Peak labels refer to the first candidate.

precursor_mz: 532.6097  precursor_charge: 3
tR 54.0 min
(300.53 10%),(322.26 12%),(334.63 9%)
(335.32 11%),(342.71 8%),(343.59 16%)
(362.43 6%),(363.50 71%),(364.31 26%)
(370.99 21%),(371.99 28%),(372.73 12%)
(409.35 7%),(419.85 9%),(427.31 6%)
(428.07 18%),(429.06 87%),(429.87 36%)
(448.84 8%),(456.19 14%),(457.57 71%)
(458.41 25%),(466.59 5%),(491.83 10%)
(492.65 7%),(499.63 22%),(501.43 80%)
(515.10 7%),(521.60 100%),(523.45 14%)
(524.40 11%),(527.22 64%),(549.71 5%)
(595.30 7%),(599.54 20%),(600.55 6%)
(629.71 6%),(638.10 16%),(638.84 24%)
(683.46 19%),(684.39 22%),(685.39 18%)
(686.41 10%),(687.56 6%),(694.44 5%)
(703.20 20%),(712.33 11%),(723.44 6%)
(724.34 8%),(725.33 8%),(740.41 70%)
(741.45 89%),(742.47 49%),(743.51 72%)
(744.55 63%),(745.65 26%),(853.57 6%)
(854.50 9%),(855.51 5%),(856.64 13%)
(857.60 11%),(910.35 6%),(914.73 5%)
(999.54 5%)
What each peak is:
- y2, 322.26
- b6-H2O 2+, 363.50
- y6 2+, 370.99
- y3, 409.35
- b7-H2O 2+, 419.85
- y7 2+, 427.31
- b7 2+, 429.06
- y8 2+, 456.19
- b8 2+, 457.57
- y9 2+, 499.63
- y4, 523.45
- b4, 599.54
- b4 isotope, 600.55
- b11 2+, 638.10
- y5, 683.46
- y6, 740.41
- b6, 743.51
- y7, 853.57
- b7, 856.64
- y8, 910.35
Proposed sequence: [TMT6plex]-IGAQSGLGC[Carbamidomethyl]NSFR - high, 99%
Mods: a TMT 6/10/11-plex tag on the N-terminus and carbamidomethylation on C9
Calculated mass: 1594.8089 Da
Bond coverage: 8 of 12
Protein's organism: Mus musculus
Order not shown by the fragments: I1-Q4, F12-R13

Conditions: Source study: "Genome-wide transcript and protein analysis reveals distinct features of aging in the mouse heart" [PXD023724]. Organism of origin: Mus musculus. Conditions of this sample: strain: Diversity Outbred; material: heart; mixed in run: 10 mice of ages 6, 12 and 18 months, both sexes. The protein sample was treated with trypsin for digestion. Fragment spectra were generated by CID and measured on Orbitrap Fusion. Fragment tolerance: 0.5 m/z.